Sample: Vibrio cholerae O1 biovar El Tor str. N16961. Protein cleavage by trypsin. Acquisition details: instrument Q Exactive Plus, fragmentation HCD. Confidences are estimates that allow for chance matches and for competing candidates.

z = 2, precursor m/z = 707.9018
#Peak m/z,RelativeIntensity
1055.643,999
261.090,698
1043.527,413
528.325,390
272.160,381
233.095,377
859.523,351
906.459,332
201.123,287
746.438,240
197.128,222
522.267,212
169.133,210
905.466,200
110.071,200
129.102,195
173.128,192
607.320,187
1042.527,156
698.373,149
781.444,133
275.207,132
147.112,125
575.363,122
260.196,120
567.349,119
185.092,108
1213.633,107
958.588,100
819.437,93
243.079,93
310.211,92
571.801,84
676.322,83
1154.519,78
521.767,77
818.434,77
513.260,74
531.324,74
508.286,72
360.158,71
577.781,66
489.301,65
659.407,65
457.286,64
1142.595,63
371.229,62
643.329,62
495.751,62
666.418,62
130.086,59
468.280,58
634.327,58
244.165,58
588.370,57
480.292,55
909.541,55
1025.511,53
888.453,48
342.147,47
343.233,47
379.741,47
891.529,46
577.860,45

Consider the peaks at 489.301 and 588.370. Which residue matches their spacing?
A residue mass of 99.068, that of valine (V), matches the observed gap of 99.069.

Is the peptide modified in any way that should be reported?
None to report.

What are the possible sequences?
EMVPVLSAVVDKK [99%]

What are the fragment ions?
y1-H2O: 129.102
y1-NH3: 130.086
y1: 147.112
internal-VP-CO: 169.133
internal-LS-CO: 173.128
internal-VP: 197.128
internal-LS: 201.123
a2: 233.095
b2-H2O: 243.079
b2: 261.090
internal-LSA: 272.160
y2: 275.207
internal-PVL: 310.211
b3-H2O: 342.147
b3: 360.158
internal-VLSA: 371.229
internal-PVLSA: 468.280
y4: 489.301
y10^2+: 528.325
internal-PVLSAV: 567.349
y11^2+: 577.860
y5: 588.370
y6: 659.407
y7: 746.438
y8: 859.523
y9: 958.588
y10: 1055.643

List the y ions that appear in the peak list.
y1, y2, y4, y5, y6, y7, y8, y9, y10 and y11.

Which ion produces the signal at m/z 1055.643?
You are looking at y10 at m/z 1055.643, which corresponds to the last 10 residues (PVLSAVVDKK), charge 1+.

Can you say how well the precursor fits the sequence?
The calculated m/z equals 707.9023; accordingly, the error equals -0.8 ppm.